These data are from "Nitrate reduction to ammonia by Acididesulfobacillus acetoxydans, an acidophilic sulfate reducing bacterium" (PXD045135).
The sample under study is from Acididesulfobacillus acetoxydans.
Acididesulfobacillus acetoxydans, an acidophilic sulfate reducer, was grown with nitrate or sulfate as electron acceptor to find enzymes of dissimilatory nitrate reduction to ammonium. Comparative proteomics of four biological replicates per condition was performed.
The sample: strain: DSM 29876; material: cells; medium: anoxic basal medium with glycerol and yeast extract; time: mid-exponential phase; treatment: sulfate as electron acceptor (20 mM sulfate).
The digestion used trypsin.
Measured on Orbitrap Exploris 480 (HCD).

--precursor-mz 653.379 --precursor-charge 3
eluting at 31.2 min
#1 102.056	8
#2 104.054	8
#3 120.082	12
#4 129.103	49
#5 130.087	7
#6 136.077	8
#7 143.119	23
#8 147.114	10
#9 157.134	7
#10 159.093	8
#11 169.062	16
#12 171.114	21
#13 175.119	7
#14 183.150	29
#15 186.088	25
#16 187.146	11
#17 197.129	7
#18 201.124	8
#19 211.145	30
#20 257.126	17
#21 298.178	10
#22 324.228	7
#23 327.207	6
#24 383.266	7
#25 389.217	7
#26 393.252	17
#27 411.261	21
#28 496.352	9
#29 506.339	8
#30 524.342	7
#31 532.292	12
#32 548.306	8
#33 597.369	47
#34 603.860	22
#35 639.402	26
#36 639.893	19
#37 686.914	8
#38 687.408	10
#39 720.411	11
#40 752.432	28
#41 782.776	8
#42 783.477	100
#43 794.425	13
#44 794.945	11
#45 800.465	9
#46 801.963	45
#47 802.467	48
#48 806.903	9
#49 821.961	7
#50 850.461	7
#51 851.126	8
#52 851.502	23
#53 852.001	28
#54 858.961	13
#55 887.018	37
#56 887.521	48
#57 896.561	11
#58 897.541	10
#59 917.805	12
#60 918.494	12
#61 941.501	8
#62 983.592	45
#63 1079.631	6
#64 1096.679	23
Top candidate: GQAVVMNTYGRLPLALVR
Estimated confidence: fairly high
Competing matches: none found
Calculated monoisotopic mass: 1957.0931 Da; Matched intensity: 30%; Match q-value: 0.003; Protein: Acetylornithine aminotransferase (argD, A0A8S0W224); Protein positions: 14-31; Measured neutral mass: 1957.115 Da
Peak identities: [(104.054, "imm M"), (136.077, "imm Y"), (169.062, "b2-NH3"), (175.119, "y1"), (186.088, "b2"), (257.126, "b3"), (686.914, "y12++"), (752.432, "y13++"), (801.963, "y14++"), (802.467, "y14++ isotope"), (851.502, "y15++"), (852.001, "y15++ isotope"), (887.018, "y16++"), (887.521, "y16++ isotope")]
Probable co-eluting peptide: LPLSLPVVVAGNK, 2+, precursor 653.92. Ions: y1 147.114, b2 211.145, b3 324.228, y4 389.217, b4 411.261, y8 783.477, y9 896.561, y10 983.592, y11 1096.679